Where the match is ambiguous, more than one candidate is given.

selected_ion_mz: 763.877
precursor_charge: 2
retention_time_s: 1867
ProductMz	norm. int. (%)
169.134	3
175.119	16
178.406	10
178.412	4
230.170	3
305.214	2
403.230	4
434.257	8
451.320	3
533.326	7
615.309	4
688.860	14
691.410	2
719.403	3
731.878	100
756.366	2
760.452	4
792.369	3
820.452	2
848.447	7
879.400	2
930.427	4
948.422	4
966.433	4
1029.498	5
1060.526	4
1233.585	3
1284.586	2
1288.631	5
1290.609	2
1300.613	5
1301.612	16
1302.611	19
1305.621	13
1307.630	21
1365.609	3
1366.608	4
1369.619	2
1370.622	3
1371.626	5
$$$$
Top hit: [TMTpro]-EVWEM[Oxidation]ELDR - good, 90%
Chemical formula: C60[13C]7H104N14[15N]2O22S; Explained intensity: 53%; Bonds covered: 6 of 8; Source protein: RING finger protein 214 (RNF214, Q8ND24); Position in protein: 321-329; Species: Homo sapiens; Observed mass: 1525.739 Da; Order taken from the database: M5-E6, L7-D8
Fragment assignments: 175.119 [y1+]; 305.214 [cleaved tag]; 403.230 [y3+]; 434.257 [b1+]; 533.326 [b2+]; 615.309 [y5-CH4SO+]; 691.410 [a3+]; 719.403 [b3+]; 731.878 [precursor-CH4SO++]; 820.452 [a4+]; 848.447 [b4+]; 930.427 [y7-CH4SO+]; 1029.498 [y8-CH4SO+]; 1060.526 [b6-CH4SO+]; 1288.631 [b8-CH4SO+]

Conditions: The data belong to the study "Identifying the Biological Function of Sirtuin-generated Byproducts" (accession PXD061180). Source species: Homo sapiens. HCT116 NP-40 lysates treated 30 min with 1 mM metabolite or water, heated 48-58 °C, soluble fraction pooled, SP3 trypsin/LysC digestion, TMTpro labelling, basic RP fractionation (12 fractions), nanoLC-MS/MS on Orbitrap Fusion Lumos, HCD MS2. Experimental condition: strain: HCT116; material: cell lysate; extract: soluble fraction after 48-58 °C heat gradient; multiplexed treatments: water control, O-acetyl-ADP-ribose, ADP-ribose, nicotinamide, NAD, AMP (1 mM each). The enzyme used for digestion was trypsin. Setup: Orbitrap Fusion Lumos, HCD.